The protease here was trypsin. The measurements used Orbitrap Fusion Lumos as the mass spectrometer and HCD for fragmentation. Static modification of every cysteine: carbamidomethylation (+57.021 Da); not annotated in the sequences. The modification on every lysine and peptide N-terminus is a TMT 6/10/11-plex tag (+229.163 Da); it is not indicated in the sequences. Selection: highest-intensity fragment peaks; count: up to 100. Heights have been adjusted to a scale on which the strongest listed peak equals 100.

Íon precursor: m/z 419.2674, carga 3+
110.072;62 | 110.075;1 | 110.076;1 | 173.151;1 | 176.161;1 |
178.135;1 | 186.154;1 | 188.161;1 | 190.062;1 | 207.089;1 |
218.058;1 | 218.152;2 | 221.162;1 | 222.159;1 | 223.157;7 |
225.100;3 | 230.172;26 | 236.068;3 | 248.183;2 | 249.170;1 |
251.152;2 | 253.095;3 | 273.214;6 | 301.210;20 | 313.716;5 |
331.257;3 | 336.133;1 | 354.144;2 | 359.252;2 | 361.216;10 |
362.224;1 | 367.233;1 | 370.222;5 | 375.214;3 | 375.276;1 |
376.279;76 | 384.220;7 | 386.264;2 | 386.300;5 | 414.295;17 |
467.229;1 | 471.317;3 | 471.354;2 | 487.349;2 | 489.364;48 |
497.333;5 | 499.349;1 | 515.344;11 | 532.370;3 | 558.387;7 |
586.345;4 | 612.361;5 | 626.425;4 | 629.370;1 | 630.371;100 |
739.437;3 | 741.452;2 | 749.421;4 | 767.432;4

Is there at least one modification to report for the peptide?
No modifications to list.

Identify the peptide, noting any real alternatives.
ALTDHIK
Probability: 0.99

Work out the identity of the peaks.
376.279 [y1] | 489.364 [y2] | 626.425 [y3] | 313.716 [y3++] | 741.452 [y4] | 301.210 [b1] | 414.295 [b2] | 515.344 [b3] | 630.371 [b4] | 767.432 [b5] | 384.220 [b5++] | 359.252 [y1-NH3] | 471.354 [y2-H2O] | 362.224 [y4-H2O++] | 497.333 [b3-H2O] | 612.361 [b4-H2O] | 749.421 [b5-H2O] | 375.214 [b5-H2O++] | 273.214 [a1] | 386.300 [a2] | 487.349 [a3] | 739.437 [a5] | 223.157 [HI-CO internal] | 225.100 [DH-CO internal] | 251.152 [HI internal] | 253.095 [DH internal] | 336.133 [TDH-H2O internal] | 354.144 [TDH internal] | 467.229 [LTDH internal] | 110.072 [immonium H] | 230.172 [cleaved tag]

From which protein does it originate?
TIR domain-containing protein (Dhaf_4660, B8FXQ6), residues 44 to 50.

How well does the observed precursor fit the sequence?
The mass error is +8.1 ppm, as the calculated m/z is 419.2640.

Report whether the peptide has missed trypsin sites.
No.

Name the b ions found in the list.
b1, b2, b3, b4 and b5.